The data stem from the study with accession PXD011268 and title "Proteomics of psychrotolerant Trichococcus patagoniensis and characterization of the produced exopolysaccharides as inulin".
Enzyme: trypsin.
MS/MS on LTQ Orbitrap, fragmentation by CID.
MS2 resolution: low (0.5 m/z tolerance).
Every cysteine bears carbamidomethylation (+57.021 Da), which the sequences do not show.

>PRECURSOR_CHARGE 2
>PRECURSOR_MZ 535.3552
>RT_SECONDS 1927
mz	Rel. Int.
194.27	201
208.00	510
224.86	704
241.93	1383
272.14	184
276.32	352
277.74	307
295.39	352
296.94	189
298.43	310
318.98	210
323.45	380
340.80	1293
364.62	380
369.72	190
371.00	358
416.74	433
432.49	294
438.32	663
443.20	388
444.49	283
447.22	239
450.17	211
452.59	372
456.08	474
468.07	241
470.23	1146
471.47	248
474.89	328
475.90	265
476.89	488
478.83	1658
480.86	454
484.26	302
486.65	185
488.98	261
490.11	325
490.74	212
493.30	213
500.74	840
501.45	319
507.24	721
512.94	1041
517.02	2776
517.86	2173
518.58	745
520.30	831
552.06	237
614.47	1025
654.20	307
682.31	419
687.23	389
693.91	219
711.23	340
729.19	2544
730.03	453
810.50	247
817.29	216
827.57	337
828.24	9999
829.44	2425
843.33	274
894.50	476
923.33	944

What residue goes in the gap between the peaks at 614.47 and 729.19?
The spacing comes out at 114.72. That corresponds to aspartate (D), residue mass 115.03.

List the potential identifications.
{"LQVDIIKLK": "confident"}

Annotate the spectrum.
224.86 = b2-17, 241.93 = b2, 340.80 = b3, 371.00 = y3-17, 456.08 = b4, 478.83 = y8^2, 552.06 = b5-17, 614.47 = y5, 682.31 = b6, 711.23 = y6-18, 729.19 = y6, 730.03 = y6 iso1, 828.24 = y7, 923.33 = b8

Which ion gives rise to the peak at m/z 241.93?
The ion at m/z 241.93 is b2, corresponding to the first 2 residues (LQ), charge 1+.

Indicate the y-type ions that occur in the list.
y5, y6, y7 and y8.

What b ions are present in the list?
b2, b3, b4, b6 and b8.